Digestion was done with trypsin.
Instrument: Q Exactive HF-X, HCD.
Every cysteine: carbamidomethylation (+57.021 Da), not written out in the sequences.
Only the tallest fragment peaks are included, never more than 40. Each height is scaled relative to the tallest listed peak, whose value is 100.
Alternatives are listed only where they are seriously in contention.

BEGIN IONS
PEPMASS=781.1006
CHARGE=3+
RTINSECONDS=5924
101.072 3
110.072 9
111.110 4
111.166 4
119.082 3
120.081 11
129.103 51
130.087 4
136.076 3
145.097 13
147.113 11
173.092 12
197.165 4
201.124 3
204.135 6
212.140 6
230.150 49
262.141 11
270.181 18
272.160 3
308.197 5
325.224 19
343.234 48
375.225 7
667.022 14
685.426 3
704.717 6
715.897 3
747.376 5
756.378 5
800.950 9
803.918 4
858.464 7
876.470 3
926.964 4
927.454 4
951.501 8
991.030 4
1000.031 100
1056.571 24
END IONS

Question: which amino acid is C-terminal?
K, that is, lysine.

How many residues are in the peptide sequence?
The peptide has 21 residues.

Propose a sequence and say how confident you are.
TKLPWDAVGRLEVGTETIIDK [confident, 99%]

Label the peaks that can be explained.
* 129.103 = y1-18
* 130.087 = y1-17
* 147.113 = y1
* 212.140 = b2-18
* 230.150 = b2
* 262.141 = y2
* 325.224 = b3-18
* 343.234 = b3
* 375.225 = y3
* 667.022 = y18^3+
* 704.717 = y19^3+
* 715.897 = y13^2+
* 800.950 = y15^2+
* 858.464 = y16^2+
* 876.470 = y8
* 951.501 = y17^2+
* 991.030 = y18-18^2+
* 1000.031 = y18^2+
* 1056.571 = y19^2+